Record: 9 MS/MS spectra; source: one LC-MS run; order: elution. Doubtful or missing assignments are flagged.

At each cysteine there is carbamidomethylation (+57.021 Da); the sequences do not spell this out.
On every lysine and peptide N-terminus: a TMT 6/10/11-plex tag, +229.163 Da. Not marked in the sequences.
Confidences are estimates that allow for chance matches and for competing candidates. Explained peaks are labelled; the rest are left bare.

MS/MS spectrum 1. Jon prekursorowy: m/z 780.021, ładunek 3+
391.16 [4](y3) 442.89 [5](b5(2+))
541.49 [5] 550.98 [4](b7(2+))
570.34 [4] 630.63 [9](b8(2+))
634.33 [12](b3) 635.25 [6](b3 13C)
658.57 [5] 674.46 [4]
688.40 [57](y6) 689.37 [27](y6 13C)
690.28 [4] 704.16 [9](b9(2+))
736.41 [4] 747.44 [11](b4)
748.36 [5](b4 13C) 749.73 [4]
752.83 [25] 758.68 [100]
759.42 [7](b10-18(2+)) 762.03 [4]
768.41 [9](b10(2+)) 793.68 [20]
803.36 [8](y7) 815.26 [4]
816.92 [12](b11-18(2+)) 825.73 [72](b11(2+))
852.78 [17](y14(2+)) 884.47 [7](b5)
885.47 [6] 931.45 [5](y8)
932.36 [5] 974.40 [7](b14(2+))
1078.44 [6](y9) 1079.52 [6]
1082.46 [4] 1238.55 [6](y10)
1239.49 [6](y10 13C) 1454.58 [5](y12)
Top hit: QM[Oxidation]ELHSQ[Deamidated]CFQDPAESER
Probability correct: 60%
Alternative assignments: QM[Oxidation]ELHSQCFQDPAESER at M+1, 20%; Q[Deamidated]M[Oxidation]ELHSQCFQDPAESER, 5%; QM[Oxidation]ELHSQCFQ[Deamidated]DPAESER, 5%
A deamidated peptide is hard to tell from a heavier isotope of the unmodified one.

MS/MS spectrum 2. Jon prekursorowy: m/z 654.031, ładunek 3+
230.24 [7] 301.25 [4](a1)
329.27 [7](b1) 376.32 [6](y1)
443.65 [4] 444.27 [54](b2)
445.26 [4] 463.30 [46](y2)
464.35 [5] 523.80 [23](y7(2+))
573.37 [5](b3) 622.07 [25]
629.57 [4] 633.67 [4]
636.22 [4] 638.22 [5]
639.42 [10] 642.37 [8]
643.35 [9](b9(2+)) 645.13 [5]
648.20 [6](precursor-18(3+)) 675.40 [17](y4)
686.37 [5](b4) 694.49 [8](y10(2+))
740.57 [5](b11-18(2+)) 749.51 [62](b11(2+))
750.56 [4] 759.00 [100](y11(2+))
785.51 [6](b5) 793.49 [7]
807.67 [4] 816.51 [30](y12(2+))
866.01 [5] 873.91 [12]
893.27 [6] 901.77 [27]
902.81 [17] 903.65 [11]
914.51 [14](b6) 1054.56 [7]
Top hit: VN[Deamidated]EIVETNRPDSK
Probability correct: 99%
Alternative assignments: none in contention
Formula: C78[13C]8H144N20[15N]2O29

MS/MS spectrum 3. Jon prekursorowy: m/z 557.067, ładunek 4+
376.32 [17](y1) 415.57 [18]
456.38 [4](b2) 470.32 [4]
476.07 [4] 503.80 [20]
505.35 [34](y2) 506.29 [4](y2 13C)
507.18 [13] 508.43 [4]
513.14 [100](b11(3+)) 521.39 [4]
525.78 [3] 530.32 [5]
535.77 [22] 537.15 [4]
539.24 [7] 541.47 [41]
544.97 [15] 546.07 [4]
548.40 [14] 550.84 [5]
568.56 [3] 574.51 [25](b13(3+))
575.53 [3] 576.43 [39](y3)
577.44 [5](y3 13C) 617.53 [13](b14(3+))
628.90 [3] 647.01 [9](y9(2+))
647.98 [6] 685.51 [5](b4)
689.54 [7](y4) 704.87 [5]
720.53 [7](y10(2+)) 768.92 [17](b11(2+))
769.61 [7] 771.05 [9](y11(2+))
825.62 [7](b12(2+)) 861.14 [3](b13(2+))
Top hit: LITQTFSHHNQLAQ[Deamidated]K
Probability correct: 99%
Alternative assignments: none in contention
Formula: C94[13C]8H163N25[15N]2O28

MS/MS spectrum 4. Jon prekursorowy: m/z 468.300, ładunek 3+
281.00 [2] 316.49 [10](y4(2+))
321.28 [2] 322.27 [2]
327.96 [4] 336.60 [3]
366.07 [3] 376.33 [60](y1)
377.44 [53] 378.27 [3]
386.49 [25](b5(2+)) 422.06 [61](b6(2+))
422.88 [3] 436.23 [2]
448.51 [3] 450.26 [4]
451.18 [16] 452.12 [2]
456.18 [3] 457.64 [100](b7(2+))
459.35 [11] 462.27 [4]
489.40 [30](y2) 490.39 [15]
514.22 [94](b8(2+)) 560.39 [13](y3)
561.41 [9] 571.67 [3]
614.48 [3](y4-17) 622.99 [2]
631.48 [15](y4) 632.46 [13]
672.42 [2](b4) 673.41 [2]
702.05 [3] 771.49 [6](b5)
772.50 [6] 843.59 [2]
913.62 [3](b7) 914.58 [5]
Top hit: VNQTVAALK at M+1
Probability correct: 99%
Alternative assignments: none in contention
Formula: C57[13C]8H114N14[15N]2O17

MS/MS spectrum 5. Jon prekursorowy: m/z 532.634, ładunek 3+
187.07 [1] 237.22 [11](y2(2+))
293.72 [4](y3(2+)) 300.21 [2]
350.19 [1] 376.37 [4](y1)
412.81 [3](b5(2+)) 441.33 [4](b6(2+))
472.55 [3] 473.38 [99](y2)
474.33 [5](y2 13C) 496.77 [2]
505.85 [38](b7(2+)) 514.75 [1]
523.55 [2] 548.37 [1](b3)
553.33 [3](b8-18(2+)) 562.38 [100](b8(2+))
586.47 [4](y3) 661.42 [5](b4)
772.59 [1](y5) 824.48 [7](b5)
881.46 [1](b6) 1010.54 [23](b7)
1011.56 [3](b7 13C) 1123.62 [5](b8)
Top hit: ASCLYGQ[Deamidated]LPK
Probability correct: 99%
Alternative assignments: none in contention
Formula: C66[13C]8H120N14[15N]2O20S

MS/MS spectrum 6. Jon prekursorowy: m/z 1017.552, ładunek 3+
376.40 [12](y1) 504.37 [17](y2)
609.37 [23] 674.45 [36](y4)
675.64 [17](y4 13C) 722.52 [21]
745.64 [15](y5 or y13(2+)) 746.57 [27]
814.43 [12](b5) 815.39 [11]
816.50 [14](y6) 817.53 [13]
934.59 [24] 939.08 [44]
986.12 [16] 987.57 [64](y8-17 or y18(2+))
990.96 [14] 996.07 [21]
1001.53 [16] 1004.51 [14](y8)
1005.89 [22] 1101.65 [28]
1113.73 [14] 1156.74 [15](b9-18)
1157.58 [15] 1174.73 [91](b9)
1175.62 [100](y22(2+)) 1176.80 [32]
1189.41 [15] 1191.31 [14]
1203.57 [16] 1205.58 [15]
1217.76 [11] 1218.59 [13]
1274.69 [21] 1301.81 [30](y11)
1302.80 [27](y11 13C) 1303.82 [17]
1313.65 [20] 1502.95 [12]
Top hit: QDDLISSSVPSTTSTPTVTSAAGLQK at M+1
Probability correct: 90%
Alternative assignments: none in contention
Formula: C124[13C]8H223N31[15N]2O48

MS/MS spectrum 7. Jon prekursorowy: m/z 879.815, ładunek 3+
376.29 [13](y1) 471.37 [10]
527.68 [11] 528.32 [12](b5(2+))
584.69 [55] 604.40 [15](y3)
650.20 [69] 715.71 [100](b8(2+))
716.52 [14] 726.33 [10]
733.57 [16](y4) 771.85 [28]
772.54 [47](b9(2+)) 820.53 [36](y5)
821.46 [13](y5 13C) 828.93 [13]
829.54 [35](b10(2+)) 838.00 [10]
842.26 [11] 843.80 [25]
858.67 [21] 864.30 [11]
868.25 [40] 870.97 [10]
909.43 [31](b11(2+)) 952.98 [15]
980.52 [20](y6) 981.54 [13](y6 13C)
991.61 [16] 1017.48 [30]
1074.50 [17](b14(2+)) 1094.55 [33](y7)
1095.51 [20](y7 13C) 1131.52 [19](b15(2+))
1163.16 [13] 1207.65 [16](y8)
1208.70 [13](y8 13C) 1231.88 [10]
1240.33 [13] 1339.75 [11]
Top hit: KQ[Deamidated]PELLMMLNCSENNK
Probability correct: 70%
Alternative assignments: KQPELLMMLN[Deamidated]CSENNK, 15%

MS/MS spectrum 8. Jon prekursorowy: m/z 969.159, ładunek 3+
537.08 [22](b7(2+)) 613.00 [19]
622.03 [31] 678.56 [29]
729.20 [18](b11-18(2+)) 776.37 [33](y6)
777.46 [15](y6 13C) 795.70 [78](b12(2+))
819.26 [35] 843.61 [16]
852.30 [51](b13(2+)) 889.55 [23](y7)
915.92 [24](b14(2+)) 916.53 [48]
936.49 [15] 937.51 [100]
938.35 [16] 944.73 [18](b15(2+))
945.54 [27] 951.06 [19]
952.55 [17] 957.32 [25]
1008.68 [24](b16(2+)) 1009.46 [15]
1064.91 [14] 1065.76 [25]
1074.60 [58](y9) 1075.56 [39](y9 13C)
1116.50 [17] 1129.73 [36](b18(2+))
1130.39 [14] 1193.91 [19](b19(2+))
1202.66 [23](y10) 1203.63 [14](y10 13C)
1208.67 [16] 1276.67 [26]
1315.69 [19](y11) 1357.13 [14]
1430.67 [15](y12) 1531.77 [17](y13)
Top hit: EITSHFQSTLTDIQGQIEQQSER at M+1
Probability correct: 99%
Alternative assignments: none in contention
Formula: C120[13C]4H199N34[15N]O45

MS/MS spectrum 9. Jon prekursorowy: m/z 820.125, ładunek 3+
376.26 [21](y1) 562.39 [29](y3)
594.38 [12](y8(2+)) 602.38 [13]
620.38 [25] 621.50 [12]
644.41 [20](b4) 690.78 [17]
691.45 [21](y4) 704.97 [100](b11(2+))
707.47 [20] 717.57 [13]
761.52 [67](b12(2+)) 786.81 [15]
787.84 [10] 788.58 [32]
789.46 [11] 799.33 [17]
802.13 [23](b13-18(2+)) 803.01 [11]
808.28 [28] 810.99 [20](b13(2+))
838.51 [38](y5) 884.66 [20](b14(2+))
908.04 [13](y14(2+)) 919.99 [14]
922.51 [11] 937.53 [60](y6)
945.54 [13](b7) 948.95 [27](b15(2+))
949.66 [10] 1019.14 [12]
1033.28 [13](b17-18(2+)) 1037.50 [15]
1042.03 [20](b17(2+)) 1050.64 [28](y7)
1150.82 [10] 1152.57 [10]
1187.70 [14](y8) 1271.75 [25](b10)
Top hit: VEAN[Deamidated]STLLNVHIVFEGEK
Probability correct: 95%
Alternative assignments: none in contention
Formula: C105[13C]8H182N24[15N]2O34

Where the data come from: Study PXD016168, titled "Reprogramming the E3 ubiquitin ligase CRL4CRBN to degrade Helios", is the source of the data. The analysed material came from Homo sapiens. Sample details: run type: fraction series; strain: Jurkat; material: cells; health: T-cell acute lymphoblastic leukemia cell line; time: 4 hours; tmt channels: vehicle (DMSO) x3, ALV1 1 µM, ALV2 1 µM; fraction: 10. The digest was prepared with trypsin. The instrument was Orbitrap Fusion Lumos, and the fragmentation method was CID. The fragment scans are low resolution (about ±0.5 m/z).